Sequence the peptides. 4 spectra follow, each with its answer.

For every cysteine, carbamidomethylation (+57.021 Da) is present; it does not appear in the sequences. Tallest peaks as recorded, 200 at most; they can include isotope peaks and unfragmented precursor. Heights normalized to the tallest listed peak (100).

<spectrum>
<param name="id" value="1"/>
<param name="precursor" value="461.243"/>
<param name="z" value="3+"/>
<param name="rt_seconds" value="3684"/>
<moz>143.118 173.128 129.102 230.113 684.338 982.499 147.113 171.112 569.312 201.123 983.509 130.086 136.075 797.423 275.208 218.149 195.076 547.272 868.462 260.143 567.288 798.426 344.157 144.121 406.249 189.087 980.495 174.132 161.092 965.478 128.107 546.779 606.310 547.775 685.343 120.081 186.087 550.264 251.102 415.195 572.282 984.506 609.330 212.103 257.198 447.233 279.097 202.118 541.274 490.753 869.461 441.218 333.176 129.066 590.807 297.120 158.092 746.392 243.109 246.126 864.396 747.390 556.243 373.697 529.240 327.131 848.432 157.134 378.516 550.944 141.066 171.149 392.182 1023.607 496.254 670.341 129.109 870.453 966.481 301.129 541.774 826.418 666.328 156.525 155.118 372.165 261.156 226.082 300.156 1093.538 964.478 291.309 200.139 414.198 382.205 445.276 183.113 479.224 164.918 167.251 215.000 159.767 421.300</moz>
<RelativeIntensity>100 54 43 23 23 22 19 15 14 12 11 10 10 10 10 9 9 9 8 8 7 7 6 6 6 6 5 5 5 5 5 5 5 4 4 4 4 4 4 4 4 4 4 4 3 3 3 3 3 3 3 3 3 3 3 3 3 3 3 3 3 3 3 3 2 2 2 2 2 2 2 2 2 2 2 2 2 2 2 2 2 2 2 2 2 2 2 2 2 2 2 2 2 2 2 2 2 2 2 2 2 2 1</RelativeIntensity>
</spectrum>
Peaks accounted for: 129.102 y1-H2O | 130.086 y1-NH3 | 136.075 imm. Y | 143.118 a2 | 144.121 a2 13C | 147.113 y1 | 158.092 int(NA-CO) | 171.112 b2 | 186.087 int(NA) | 202.118 int(TQ-CO) | 212.103 int(TQ-H2O) | 230.113 int(TQ) | 243.109 int(QN) | 251.102 int(DY-CO) | 257.198 y2-H2O | 260.143 int(MK) | 275.208 y2 | 279.097 int(DY) | 300.156 int(ALD) | 344.157 int(TQN) | 382.205 b4-H2O | 392.182 int(LDY) | 406.249 y3 | 414.198 int(NALD) | 415.195 int(TQNA) | 496.254 b5-H2O | 546.779 y9-H2O 2+ | 547.272 y9-NH3 2+ | 547.775 y9-NH3 2+ 13C | 567.288 b6-H2O | 569.312 y4 | 606.310 y10 2+ | 666.328 y5-H2O | 684.338 y5 | 685.343 y5 13C | 797.423 y6 | 798.426 y6 13C | 868.462 y7 | 869.461 y7 13C | 965.478 y8-NH3 | 966.481 y8-NH3 13C | 982.499 y8 | 983.509 y8 13C | 984.506 y8 13C2 | 1093.538 y9-NH3
Candidate: GITQNALDYMKK
Confidence: 0.99
Molecular formula: C60H100N16O19S; Cleavages seen: 9 of 11; Order taken from the database: G1-I2, T3-Q4

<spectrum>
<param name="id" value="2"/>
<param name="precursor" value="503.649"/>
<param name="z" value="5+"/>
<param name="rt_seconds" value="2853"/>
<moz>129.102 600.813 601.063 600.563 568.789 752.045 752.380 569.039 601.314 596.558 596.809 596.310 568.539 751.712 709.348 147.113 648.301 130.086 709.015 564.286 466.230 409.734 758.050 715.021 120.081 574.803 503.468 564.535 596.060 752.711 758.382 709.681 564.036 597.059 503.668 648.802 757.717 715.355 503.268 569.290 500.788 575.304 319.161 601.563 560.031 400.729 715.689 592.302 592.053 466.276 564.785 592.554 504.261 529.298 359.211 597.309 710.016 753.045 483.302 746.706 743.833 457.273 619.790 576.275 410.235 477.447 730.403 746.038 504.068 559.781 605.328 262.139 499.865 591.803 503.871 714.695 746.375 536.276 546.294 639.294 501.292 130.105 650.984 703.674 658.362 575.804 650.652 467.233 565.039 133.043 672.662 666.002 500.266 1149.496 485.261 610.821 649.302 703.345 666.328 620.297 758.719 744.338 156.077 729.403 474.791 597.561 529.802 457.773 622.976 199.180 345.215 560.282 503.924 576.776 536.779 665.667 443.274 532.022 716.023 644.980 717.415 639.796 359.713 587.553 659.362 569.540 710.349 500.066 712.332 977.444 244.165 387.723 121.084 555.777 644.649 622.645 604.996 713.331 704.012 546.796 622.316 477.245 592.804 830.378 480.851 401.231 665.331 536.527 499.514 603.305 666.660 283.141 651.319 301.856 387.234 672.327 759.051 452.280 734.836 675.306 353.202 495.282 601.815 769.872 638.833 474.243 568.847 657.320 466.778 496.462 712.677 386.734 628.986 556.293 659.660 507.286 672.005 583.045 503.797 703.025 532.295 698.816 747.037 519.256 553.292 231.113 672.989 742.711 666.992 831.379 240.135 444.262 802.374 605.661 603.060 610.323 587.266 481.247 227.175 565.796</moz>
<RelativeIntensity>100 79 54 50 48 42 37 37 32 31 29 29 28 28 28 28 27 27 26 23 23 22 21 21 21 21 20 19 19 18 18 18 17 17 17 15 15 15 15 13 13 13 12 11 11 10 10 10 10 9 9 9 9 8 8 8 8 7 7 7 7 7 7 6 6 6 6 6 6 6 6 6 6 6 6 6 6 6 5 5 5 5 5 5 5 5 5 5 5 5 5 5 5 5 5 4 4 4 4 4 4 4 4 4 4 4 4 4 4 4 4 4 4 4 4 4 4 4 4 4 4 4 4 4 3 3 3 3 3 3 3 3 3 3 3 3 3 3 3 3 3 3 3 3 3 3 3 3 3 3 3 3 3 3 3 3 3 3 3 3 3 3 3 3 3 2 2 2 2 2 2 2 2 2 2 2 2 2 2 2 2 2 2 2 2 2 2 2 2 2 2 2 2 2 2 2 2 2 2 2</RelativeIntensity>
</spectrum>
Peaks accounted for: 120.081 imm. F | 121.084 imm. F 13C | 129.102 y1-H2O | 130.086 y1-NH3 | 130.105 y1-H2O 13C | 133.043 imm. C(cam) | 147.113 y1 | 262.139 y2 | 319.161 y3 | 359.211 b6 2+ | 359.713 b6 2+ 13C | 400.729 b7-H2O 2+ | 401.231 b7-H2O 2+ 13C | 409.734 b7 2+ | 410.235 b7 2+ 13C | 457.273 b8-H2O 2+ | 457.773 b8-H2O 2+ 13C | 466.230 y4 | 466.276 b8 2+ | 466.778 b8 2+ 13C | 467.233 y4 13C | 483.302 b4 | 519.256 y9 2+ | 546.294 b9 2+ | 546.796 b9 2+ 13C | 565.796 b10-H2O 2+ | 574.803 b10 2+ | 575.304 b10 2+ 13C | 575.804 b10 2+ 13C2 | 576.275 y10 2+ | 576.776 y10 2+ 13C | 610.323 b11 2+ | 619.790 y11 2+ | 620.297 y11 2+ 13C | 638.833 b12 2+ | 639.294 y12-H2O 2+ | 639.796 y12-H2O 2+ 13C | 648.301 y12 2+ | 648.802 y12 2+ 13C | 649.302 y12 2+ 13C2 | 650.652 b18 3+ | 650.984 b18 3+ 13C | 651.319 b18 3+ 13C2 | 675.306 y13-NH3 2+ | 712.332 y14 2+ | 717.415 b6
Candidate: QRVVPHTLCGAGSNDRNSVFGDK
Confidence: 0.90
Molecular formula: C104H168N36O35S; Cleavages seen: 15 of 22; Order taken from the database: Q1-V4, P5-H6, D15-S18

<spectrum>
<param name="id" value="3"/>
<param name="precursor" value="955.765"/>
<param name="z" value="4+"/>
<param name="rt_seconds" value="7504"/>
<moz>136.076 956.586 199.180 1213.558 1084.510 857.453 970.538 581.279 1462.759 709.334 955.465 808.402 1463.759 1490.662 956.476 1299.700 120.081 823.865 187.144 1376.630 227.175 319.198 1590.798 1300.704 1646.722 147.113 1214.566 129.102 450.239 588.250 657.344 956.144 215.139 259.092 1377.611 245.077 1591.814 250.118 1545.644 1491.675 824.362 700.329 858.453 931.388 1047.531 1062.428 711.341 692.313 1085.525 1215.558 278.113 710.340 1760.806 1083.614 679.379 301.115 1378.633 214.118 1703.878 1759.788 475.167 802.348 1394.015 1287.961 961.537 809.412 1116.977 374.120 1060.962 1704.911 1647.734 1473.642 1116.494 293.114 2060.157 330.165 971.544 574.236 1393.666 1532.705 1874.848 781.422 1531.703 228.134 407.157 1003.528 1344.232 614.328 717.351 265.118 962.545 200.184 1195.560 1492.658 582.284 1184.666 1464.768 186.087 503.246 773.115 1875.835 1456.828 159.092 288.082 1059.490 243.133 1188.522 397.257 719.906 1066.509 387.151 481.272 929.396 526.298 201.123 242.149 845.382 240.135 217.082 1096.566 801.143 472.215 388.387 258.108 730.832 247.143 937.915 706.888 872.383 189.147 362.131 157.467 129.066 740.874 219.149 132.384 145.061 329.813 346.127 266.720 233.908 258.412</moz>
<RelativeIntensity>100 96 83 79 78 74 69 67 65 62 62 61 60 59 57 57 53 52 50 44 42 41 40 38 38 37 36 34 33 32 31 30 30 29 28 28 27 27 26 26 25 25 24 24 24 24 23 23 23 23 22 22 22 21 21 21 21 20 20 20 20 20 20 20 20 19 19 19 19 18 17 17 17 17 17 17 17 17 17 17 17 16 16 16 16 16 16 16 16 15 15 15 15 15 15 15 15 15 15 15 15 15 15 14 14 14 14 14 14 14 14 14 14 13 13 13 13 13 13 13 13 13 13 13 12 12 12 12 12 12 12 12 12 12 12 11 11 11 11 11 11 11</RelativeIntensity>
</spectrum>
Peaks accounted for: 120.081 imm. F | 129.102 y1-H2O | 136.076 imm. Y | 147.113 y1 | 199.180 a2 | 200.184 a2 13C | 227.175 b2 | 330.165 int(DTL) | 387.151 int(EEQ) | 397.257 y3 | 407.157 int(QYD) | 526.298 y4 | 657.344 y5 | 679.379 b12 2+ | 719.906 b13-H2O 2+ | 857.453 y7 | 858.453 y7 13C | 970.538 y8 | 971.544 y8 13C | 1003.528 y18 2+ | 1083.614 y9 | 1184.666 y10 | 1299.700 y11 | 1300.704 y11 13C | 1456.828 b13 | 1462.759 y12 | 1463.759 y12 13C | 1464.768 y12 13C2 | 1590.798 y13 | 1591.814 y13 13C | 1703.878 y14
Candidate: LLEEQGIFLRASVVTASSGSALQYDTLISLMEHLK
Confidence: 0.90
Molecular formula: C170H279N43O54S; Cleavages seen: 16 of 34; Order taken from the database: E3-S12, V14-S17, S18-A21, S29-L30, H33-L34

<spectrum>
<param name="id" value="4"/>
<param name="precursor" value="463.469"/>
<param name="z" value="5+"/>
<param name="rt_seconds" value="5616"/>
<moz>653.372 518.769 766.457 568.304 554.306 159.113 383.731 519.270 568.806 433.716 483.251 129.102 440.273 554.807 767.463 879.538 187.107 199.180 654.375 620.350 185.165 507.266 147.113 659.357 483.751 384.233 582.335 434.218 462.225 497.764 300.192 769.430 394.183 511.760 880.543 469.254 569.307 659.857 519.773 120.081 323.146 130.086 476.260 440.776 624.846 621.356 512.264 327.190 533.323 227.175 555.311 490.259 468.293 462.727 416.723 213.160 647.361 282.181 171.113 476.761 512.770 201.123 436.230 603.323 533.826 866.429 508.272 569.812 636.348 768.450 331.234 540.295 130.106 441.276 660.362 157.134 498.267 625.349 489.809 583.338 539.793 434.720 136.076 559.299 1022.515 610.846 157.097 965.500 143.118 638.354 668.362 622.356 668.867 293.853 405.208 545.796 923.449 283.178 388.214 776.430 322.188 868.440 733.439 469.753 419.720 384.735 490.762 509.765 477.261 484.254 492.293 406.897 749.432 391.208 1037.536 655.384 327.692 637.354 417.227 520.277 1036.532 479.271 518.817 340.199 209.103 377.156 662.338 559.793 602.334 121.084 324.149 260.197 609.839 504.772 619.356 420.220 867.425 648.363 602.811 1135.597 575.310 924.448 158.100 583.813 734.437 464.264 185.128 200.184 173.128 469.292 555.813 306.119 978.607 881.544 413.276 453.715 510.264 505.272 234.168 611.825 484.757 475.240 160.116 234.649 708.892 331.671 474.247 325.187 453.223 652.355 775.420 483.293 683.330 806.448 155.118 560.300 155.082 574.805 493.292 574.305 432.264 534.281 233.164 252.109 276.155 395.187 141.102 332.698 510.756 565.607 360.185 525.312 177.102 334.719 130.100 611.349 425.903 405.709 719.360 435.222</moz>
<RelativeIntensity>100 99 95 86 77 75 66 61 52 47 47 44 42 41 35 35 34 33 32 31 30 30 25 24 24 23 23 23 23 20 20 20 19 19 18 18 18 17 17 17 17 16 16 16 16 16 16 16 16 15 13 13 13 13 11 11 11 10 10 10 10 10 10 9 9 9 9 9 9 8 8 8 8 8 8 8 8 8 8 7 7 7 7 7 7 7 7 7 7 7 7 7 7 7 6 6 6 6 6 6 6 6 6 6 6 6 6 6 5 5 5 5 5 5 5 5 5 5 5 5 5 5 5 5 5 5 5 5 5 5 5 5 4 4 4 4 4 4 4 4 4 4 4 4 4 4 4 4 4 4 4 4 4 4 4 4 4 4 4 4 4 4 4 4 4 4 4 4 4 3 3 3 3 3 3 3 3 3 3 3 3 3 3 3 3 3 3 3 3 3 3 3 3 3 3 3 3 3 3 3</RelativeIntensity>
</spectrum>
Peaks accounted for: 120.081 imm. F | 121.084 imm. F 13C | 129.102 y1-H2O | 130.086 y1-NH3 | 130.106 y1-H2O 13C | 143.118 a2 | 147.113 y1 | 155.082 int(GP) | 157.097 int(GV) | 157.134 int(LA-CO) | 159.113 int(SV-CO) | 160.116 int(SV-CO) 13C | 171.113 b2 | 173.128 int(LS-CO) | 185.128 int(LA) | 185.165 int(VL-CO) | 187.107 int(SV) | 199.180 int(IL-CO) | 200.184 int(IL-CO) 13C | 201.123 int(LS) | 209.103 int(HA) | 213.160 int(VL) | 227.175 int(IL) | 234.649 y4 2+ | 252.109 int(NH) | 260.197 y2 | 282.181 int(VLS-H2O) | 283.178 int(PGK) | 293.853 y8 3+ | 300.192 int(VLS) | 322.188 int(HAI) | 323.146 int(GHQ) | 324.149 int(GHQ) 13C | 325.187 b4 | 327.190 y6 2+ | 327.692 y6 2+ 13C | 331.234 y3 | 340.199 int(GPGK) | 383.731 y7 2+ | 384.233 y7 2+ 13C | 384.735 y7 2+ 13C2 | 388.214 b8 2+ | 394.183 int(ANHA) | 395.187 int(ANHA) 13C | 413.276 int(LSVI) | 416.723 b9 2+ | 417.227 b9 2+ 13C | 436.230 int(LANH) | 440.273 y8 2+ | 440.776 y8 2+ 13C | 441.276 y8 2+ 13C2 | 468.293 y4 | 469.292 y4 13C | 489.809 y9 2+ | 490.259 b10 2+ | 490.762 b10 2+ 13C | 492.293 b6-H2O | 493.292 b6-H2O 13C | 509.765 b11-H2O 2+ | 510.264 b11-H2O 2+ 13C | 518.769 b11 2+ | 519.270 b11 2+ 13C | 519.773 b11 2+ 13C2 | 520.277 b11 2+ 13C3 | 533.323 y10 2+ | 533.826 y10 2+ 13C | 559.299 b12-H2O 2+ | 559.793 b12-NH3 2+ | 560.300 b12-NH3 2+ 13C | 568.304 b12 2+ | 568.806 b12 2+ 13C | 569.307 b12 2+ 13C2 | 569.812 b12 2+ 13C3 | 582.335 y5 | 583.338 y5 13C | 624.846 b13 2+ | 625.349 b13 2+ 13C | 636.348 y6-NH3 | 637.354 y6-NH3 13C | 647.361 b7 | 648.363 b7 13C | 653.372 y6 | 654.375 y6 13C | 655.384 y6 13C2 | 659.357 b14-H2O 2+ | 659.857 b14-H2O 2+ 13C | 660.362 b14-H2O 2+ 13C2 | 668.362 b14 2+ | 668.867 b14 2+ 13C | 708.892 b15-H2O 2+ | 749.432 y7-NH3 | 766.457 y7 | 767.463 y7 13C | 775.420 b8 | 879.538 y8 | 880.543 y8 13C | 881.544 y8 13C2 | 978.607 y9 | 1036.532 b11 | 1037.536 b11 13C | 1135.597 b12
Candidate: LGPGKGHQGFGVLSVILANHAIK
Confidence: 0.99
Molecular formula: C106H173N31O27; Cleavages seen: 18 of 22; Order taken from the database: L1-G2, P3-G4, K5-H7

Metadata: Peptides were generated by digestion with trypsin. Tandem mass spectra were obtained on Orbitrap Exploris 480 by means of HCD fragmentation.